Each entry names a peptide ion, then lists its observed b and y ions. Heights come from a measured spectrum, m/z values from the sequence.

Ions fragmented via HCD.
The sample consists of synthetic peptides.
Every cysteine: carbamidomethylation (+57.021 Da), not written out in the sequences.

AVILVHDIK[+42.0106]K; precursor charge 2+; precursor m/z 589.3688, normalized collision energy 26
147.113 360 [y1]
171.113 360 [b2]
284.197 700 [b3]
317.218 120 [y2]
397.281 390 [b4]
447.774 360 [y7^2]
496.349 90 [b5]
504.316 1000 [y8^2]
545.329 120 [y4]
553.850 80 [y9^2]
682.388 860 [y5]
748.435 110 [b7]
781.457 690 [y6]
894.541 570 [y7]
1007.625 370 [y8]
1031.625 110 [b9]

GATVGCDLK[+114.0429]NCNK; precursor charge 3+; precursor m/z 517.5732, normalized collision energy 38
129.066 320 [b2]
147.113 180 [y1]
230.114 330 [b3]
261.156 290 [y2]
329.182 10 [b4]
389.187 40 [y5^2]
421.186 420 [y3]
445.729 70 [y6^2]
503.243 30 [y7^2]
535.229 1000 [y4]
546.234 90 [b6]
583.258 250 [y8^2]
611.769 160 [y9^2]
661.303 50 [y10^2]
777.367 580 [y5]
890.451 230 [y6]
1005.478 330 [y7]
1165.509 50 [y8]
1222.530 220 [y9]

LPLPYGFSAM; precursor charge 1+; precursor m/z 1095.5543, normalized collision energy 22
211.144 20 [b2]
421.281 10 [b4]
584.344 90 [b5]
641.366 60 [b6]
772.333 1000 [y7]
788.434 220 [b7]
875.466 140 [b8]
885.417 140 [y8]
946.503 260 [b9]
982.470 100 [y9]

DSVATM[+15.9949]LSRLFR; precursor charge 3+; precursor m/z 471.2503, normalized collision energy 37
175.119 842 [y1]
203.066 579 [b2]
322.187 158 [y2]
339.706 105 [y5^2]
396.248 211 [y6^2]
435.271 211 [y3]
469.766 105 [y7^2]
520.289 421 [y8^2]
555.808 1000 [y9^2]
605.342 211 [y10^2]
678.405 53 [y5]

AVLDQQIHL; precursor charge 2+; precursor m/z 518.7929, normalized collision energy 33
132.102 120 [y1]
171.113 780 [b2]
269.161 1000 [y2]
284.197 30 [b3]
382.245 200 [y3]
433.740 70 [y7^2]
510.303 100 [y4]
638.362 250 [y5]
753.389 850 [y6]
866.473 960 [y7]

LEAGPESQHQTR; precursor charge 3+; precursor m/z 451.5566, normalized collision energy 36
175.119 220 [y1]
243.134 420 [b2]
271.146 90 [y4^2]
276.167 280 [y2]
314.171 10 [b3]
378.691 150 [y6^2]
404.225 420 [y3]
443.212 80 [y7^2]
491.739 520 [y8^2]
520.249 360 [y9^2]
541.284 770 [y4]
555.768 80 [y10^2]
669.343 320 [y5]
756.375 1000 [y6]
885.417 450 [y7]
982.470 120 [y8]
1039.492 90 [y9]

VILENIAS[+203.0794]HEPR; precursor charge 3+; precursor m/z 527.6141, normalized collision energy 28
175.119 20 [y1]
213.160 1000 [b2]
272.172 620 [y2]
326.244 110 [b3]
401.214 100 [y3]
455.286 70 [b4]
538.273 130 [y4]
563.778 20 [y8^2]
569.329 90 [b5]
628.299 80 [y9^2]
682.413 60 [b6]
684.841 460 [y10^2]
741.383 50 [y11^2]
828.385 30 [y5]
899.422 30 [y6]

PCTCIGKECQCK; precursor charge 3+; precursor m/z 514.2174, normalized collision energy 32
147.113 160 [y1]
258.091 300 [b2]
298.120 10 [y4^2]
307.143 210 [y2]
359.138 80 [b3]
426.689 60 [y6^2]
435.202 40 [y3]
455.199 150 [y7^2]
473.710 40 [b8^2]
511.742 60 [y8^2]
519.169 270 [b4]
553.725 20 [b9^2]
591.757 230 [y9^2]
595.233 240 [y4]
617.754 30 [b10^2]
632.253 80 [b5]
642.281 640 [y10^2]
689.275 40 [b6]
722.296 1000 [y11^2]
724.275 360 [y5]
817.370 30 [b7]
852.370 100 [y6]
909.392 390 [y7]
1022.476 120 [y8]
1182.506 50 [y9]